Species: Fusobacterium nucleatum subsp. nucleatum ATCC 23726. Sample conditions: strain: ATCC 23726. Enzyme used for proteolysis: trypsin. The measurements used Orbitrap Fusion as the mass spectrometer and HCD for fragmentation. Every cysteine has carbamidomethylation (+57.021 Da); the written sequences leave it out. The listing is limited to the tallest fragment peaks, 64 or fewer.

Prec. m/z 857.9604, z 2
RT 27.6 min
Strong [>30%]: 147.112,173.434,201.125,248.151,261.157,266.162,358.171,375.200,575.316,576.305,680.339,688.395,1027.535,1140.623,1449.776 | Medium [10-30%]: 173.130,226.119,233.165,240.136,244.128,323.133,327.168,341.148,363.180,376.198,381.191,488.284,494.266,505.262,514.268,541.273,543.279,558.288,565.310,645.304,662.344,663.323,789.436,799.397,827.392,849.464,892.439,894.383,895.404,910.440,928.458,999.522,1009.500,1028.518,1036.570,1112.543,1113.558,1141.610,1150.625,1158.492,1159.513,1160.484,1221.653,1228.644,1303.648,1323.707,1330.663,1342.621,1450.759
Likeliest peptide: HKDLADFTVISINNK - 99%
Modified residues: none
Elemental formula: C76H123N21O24
Monoisotopic mass: 1713.9050 Da
Mass error: +0.7 ppm
Matched intensity: 60%
Protein match: ROK family protein (xylR, D5RDU4)
Protein's organism: Fusobacterium nucleatum
Neutral mass: 1713.906 Da
Annotated peaks:
- y1, 147.112
- internal-TV-CO, 173.130
- internal-TV, 201.125
- y2-NH3, 244.128
- b2-H2O, 248.151
- y2, 261.157
- b2, 266.162
- y3-NH3, 358.171
- b3-H2O, 363.180
- y3, 375.200
- b3, 381.191
- y4, 488.284
- b4, 494.266
- b9-H2O²⁺, 505.262
- b9²⁺, 514.268
- y5-NH3, 558.288
- b5, 565.310
- y5, 575.316
- b12-NH3²⁺, 662.344
- b6, 680.339
- y6, 688.395
- y14²⁺, 789.436
- b7, 827.392
- b8-H2O, 910.440
- b8, 928.458
- b9-H2O, 1009.500
- b9, 1027.535
- b10, 1140.623
- y10, 1150.625
- y11, 1221.653
- b12-NH3, 1323.707
- y13, 1449.776